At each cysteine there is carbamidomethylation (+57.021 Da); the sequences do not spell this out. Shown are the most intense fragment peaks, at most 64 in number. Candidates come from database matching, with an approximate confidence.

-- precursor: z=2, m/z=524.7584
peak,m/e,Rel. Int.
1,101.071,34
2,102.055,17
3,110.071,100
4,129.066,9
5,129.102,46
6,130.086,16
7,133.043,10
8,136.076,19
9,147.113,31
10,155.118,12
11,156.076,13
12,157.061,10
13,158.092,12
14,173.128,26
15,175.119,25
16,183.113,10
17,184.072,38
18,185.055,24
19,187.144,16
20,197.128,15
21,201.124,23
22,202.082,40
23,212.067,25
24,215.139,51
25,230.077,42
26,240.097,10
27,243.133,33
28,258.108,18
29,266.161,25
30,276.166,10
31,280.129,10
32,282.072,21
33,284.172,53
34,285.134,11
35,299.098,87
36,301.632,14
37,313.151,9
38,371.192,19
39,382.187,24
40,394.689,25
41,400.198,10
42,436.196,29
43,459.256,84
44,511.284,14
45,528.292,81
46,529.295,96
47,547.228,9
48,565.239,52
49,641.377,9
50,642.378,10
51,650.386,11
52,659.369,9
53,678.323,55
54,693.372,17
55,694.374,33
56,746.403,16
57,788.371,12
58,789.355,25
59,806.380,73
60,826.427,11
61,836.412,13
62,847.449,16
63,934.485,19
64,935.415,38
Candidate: IEQLECTR, 0.99
Mods: only the fixed ones
Matched intensity: 30%
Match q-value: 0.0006
Annotation: 101.071: imm Q; 102.055: imm E; 133.043: imm C(cam); 158.092: y(1)-17; 175.119: y(1); 215.139: a(2); 243.133: b(2); 276.166: y(2); 371.192: b(3); 394.689: y(6)-18^2; 436.196: y(3); 547.228: y(4)-18; 565.239: y(4); 678.323: y(5); 788.371: y(6)-18; 789.355: y(6)-17; 806.380: y(6); 935.415: y(7)

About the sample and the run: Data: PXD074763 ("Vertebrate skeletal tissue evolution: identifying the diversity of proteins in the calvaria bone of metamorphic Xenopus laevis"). This sample is of Xenopus laevis origin. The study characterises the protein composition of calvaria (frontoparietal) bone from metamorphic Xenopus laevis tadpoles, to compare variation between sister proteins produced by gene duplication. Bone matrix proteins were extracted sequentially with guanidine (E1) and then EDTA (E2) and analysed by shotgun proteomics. Conditions of this sample: material: calvaria bone (frontoparietal); time: stage NF60 (metamorphic tadpole). The digest was prepared with trypsin. Data were collected with HCD fragmentation on Q Exactive HF-X.